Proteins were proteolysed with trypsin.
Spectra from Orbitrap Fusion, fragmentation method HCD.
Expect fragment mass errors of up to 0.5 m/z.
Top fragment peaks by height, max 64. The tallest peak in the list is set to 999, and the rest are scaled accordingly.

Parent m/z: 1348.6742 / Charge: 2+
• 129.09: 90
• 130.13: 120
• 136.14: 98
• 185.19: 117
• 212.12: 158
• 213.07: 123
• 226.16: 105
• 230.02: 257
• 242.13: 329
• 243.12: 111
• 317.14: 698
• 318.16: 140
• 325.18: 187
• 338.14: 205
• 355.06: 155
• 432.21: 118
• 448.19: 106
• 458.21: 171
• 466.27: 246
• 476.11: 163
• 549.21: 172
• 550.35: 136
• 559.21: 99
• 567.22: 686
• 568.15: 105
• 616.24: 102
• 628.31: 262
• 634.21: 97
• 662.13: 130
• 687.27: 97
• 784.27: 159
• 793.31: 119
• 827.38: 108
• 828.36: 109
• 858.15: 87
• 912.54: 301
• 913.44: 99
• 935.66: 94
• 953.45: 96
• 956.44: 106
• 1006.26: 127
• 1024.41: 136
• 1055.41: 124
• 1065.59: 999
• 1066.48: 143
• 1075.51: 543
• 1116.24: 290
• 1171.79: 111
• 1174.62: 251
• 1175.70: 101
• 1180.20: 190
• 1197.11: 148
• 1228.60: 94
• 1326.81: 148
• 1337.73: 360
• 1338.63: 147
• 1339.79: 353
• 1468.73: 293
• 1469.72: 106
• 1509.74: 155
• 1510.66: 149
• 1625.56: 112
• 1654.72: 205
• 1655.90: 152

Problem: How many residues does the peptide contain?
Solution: 23 residues in total.

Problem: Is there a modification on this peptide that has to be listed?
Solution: Yes. Modification(s): cyclisation to pyroglutamate on the N-terminus.

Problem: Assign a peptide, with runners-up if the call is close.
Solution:
#1 [-17.0265]-QLIQTPYGSAWMYVYQRPVDGLK (90%)

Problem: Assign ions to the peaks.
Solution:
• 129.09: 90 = y1-H2O
• 130.13: 120 = unassigned
• 136.14: 98 = Y immonium
• 185.19: 117 = unassigned
• 212.12: 158 = unassigned
• 213.07: 123 = unassigned
• 226.16: 105 = unassigned
• 230.02: 257 = unassigned
• 242.13: 329 = y2-H2O
• 243.12: 111 = unassigned
• 317.14: 698 = y3
• 318.16: 140 = unassigned
• 325.18: 187 = unassigned
• 338.14: 205 = b3
• 355.06: 155 = unassigned
• 432.21: 118 = y4
• 448.19: 106 = b4-H2O
• 458.21: 171 = unassigned
• 466.27: 246 = b4
• 476.11: 163 = unassigned
• 549.21: 172 = b5-H2O
• 550.35: 136 = unassigned
• 559.21: 99 = unassigned
• 567.22: 686 = b5
• 568.15: 105 = b5 isotope
• 616.24: 102 = unassigned
• 628.31: 262 = y6
• 634.21: 97 = unassigned
• 662.13: 130 = unassigned
• 687.27: 97 = unassigned
• 784.27: 159 = y7
• 793.31: 119 = unassigned
• 827.38: 108 = b7
• 828.36: 109 = y13(2+)
• 858.15: 87 = unassigned
• 912.54: 301 = y8
• 913.44: 99 = y8 isotope
• 935.66: 94 = y16(2+)
• 953.45: 96 = b9-H2O
• 956.44: 106 = unassigned
• 1006.26: 127 = unassigned
• 1024.41: 136 = b10-H2O
• 1055.41: 124 = unassigned
• 1065.59: 999 = y18(2+)
• 1066.48: 143 = unassigned
• 1075.51: 543 = y9
• 1116.24: 290 = y19(2+)
• 1171.79: 111 = unassigned
• 1174.62: 251 = y10
• 1175.70: 101 = y10 isotope
• 1180.20: 190 = y20(2+)
• 1197.11: 148 = unassigned
• 1228.60: 94 = b11
• 1326.81: 148 = unassigned
• 1337.73: 360 = y11
• 1338.63: 147 = y11 isotope
• 1339.79: 353 = parent-H2O(2+)
• 1468.73: 293 = y12
• 1469.72: 106 = y12 isotope
• 1509.74: 155 = unassigned
• 1510.66: 149 = unassigned
• 1625.56: 112 = unassigned
• 1654.72: 205 = y13
• 1655.90: 152 = y13 isotope

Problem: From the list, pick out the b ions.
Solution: b3, b4, b5, b7 and b11.

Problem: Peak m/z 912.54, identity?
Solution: Peak m/z 912.54 -> y8: the last 8 residues (QRPVDGLK), charge 1+.

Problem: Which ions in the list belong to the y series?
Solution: y3, y4, y6, y7, y8, y9, y10, y11, y12, y13, y16, y18, y19 and y20.